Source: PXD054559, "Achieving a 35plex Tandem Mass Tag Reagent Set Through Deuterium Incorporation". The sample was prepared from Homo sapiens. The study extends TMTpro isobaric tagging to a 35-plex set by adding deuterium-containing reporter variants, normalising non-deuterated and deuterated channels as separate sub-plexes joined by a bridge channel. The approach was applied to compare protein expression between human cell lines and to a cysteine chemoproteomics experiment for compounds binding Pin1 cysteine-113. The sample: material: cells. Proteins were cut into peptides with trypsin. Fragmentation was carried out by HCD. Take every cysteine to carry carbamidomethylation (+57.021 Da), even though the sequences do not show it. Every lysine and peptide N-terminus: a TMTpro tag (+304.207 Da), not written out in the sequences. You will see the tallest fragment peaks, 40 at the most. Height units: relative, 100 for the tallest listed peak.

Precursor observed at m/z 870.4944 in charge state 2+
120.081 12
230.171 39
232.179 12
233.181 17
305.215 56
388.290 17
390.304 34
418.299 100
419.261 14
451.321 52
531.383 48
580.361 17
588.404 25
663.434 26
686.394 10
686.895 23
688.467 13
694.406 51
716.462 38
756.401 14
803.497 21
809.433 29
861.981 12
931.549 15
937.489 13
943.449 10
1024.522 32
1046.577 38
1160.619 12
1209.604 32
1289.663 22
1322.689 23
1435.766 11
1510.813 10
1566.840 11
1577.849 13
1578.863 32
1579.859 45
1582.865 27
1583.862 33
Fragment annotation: y1 +K at 451.321; y2 +E at 580.361; y3 +N at 694.406; y4 +D at 809.433; y5 +Q at 937.489; y6 +S at 1024.522; y8 +GQ at 1209.604; y9 +L at 1322.689; b1 +L at 418.299; b2 +L at 531.383; b3 +G at 588.404; b4 +Q at 716.462; b5 +S at 803.497; b6 +Q at 931.549; b7 +D at 1046.577; b8 +N at 1160.619; b9 +E at 1289.663; a1 at 390.304; a4 at 688.467; prec-NH3++ at 861.981; cleaved tag at 305.215
First choice: LLGQSQDNEK, 0.99
Modifications: only the fixed ones | Molecular formula: C62[13C]14H128N16[15N]4O25 | Calculated mass: 1738.9711 Da | Explained intensity: 65% | Cleavages seen: 9 of 9 | Protein's organism: Homo sapiens